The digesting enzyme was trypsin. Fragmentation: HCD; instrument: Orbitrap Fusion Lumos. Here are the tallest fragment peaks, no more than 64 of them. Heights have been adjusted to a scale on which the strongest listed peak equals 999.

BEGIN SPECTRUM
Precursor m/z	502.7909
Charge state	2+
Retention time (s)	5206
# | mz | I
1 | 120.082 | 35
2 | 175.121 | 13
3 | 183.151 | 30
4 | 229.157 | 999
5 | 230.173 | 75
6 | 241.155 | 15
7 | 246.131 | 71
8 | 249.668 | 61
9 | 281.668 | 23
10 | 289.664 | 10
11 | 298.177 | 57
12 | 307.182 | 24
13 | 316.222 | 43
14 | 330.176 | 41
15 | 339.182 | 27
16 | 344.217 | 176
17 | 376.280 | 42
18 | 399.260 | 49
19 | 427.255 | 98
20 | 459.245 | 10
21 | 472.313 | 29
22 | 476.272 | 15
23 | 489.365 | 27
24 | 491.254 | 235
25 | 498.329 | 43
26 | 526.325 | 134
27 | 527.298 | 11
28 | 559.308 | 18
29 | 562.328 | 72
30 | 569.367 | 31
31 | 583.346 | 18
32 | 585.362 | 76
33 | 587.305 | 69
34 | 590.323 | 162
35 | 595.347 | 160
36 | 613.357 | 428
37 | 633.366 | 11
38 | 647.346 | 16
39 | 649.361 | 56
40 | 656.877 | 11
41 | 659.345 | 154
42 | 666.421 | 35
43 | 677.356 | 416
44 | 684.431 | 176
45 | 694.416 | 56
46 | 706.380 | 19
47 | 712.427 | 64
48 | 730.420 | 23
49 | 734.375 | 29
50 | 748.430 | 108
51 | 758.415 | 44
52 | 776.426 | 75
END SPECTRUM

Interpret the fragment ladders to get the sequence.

For the precursor at m/z 502.7909 in charge state 2+, the neutral mass is 1003.567 Da.

For the b series, read from the N-terminus and start from a proton (1.007):
b1 344.217: +343.210 = N with the terminal +229.16
b2 491.254: +147.037 = M(+15.99)
b3 590.323: +99.069 = V
b4 677.356: +87.033 = S
b5 776.426: +99.070 = V
What is left from the last b ion to MH+ less water: 210.14 = a gap that may be L/I + P (this step gives no order)

Reading, N- to C-terminus: (+229.16)-NM(+15.99)VSV{210.14} (unresolved stretches are given as masses).

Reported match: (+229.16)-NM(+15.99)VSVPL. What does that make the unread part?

210.14: PL, 210.137 by calculation
Its calculated mass is 1003.558 Da, and the precursor gives 1003.567.

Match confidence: 98%
Labelled peaks: 229.16 y2 | 230.17 tag ion | 316.22 a1 | 344.22 b1 | 427.26 b2-CH4SO | 491.25 b2 | 526.33 b3-CH4SO | 562.33 a3 | 590.32 b3 | 613.36 b4-CH4SO | 649.36 a4 | 659.35 b4-H2O | 677.36 b4 | 712.43 b5-CH4SO | 748.43 a5 | 758.42 b5-H2O | 776.43 b5